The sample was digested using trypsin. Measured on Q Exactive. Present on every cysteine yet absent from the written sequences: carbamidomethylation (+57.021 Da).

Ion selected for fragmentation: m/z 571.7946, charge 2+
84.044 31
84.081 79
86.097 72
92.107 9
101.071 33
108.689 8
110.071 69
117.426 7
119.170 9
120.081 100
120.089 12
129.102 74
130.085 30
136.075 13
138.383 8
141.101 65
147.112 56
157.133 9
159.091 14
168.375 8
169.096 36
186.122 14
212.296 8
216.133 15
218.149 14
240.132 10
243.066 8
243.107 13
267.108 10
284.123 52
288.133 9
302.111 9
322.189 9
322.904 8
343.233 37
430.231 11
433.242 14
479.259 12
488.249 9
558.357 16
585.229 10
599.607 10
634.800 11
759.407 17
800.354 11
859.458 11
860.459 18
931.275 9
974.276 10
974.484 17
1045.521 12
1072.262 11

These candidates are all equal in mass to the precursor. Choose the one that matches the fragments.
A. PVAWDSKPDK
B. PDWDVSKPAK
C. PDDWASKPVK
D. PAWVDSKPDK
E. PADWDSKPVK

E, peptide PADWDSKPVK.

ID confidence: almost certain, 99%
Interpreted peaks:
ion	m/z
y1+	147.112
y3+	343.233
y5+	558.357
y7+	859.458
y7++	430.231
y8+	974.484
y9+	1045.521
b2+	169.096
b3+	284.123
b5+	585.229
b7+	800.354
y1-H2O+	129.102
y1-NH3+	130.085
a2+	141.101
K-NH3 immonium	84.081
W immonium	159.091